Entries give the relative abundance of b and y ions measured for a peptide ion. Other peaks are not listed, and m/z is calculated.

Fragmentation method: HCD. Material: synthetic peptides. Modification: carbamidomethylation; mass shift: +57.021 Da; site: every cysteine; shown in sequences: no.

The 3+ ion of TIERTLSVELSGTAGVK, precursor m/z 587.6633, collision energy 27
147.113 16% y1,
215.139 20% b2,
301.169 4% b5++,
303.203 4% y3,
310.174 4% y7++,
357.711 4% b6++,
366.716 6% y8++,
374.240 6% y4,
401.227 6% b7++,
450.761 6% b8++,
475.287 6% y5,
500.283 4% b4,
515.282 26% b9++,
524.288 2% y11++,
532.309 48% y6,
571.824 4% b10++,
615.340 4% b11++,
619.341 100% y7,
709.404 10% y14++,
714.414 16% b6,
732.425 56% y8,
773.925 48% y15++,
801.446 32% b7,
830.467 4% y16++,
861.468 32% y9,
900.515 32% b8,
960.536 4% y10,
1029.557 52% b9,
1047.568 4% y11,
1142.642 4% b10

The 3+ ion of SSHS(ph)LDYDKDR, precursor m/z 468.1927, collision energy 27
175.071 13% b2,
175.119 18% y1,
209.624 14% y3++,
267.138 13% y4++,
290.146 18% y2,
348.669 100% y5++,
354.123 6% b6++,
406.183 12% y6++,
418.241 38% y3,
462.725 11% y7++,
479.129 5% b4,
493.169 2% b8++,
533.268 42% y4,
546.224 11% y8++,
592.213 1% b5,
614.753 22% y9++,
658.269 5% y10++,
696.331 14% y5,
707.240 40% b6,
870.303 2% b7,
924.442 1% y7,
985.330 2% b8

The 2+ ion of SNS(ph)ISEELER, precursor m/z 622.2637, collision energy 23
175.119 8% y1,
202.082 24% b2,
304.162 8% y2,
369.081 9% b3,
417.246 10% y3,
482.165 2% b4,
521.726 2% y8++,
546.288 14% y4,
569.197 3% b5,
578.748 3% y9++,
675.331 18% y5,
698.239 1% b6,
762.363 100% y6,
875.447 14% y7,
940.366 1% b8,
1042.445 20% y8,
1069.409 1% b9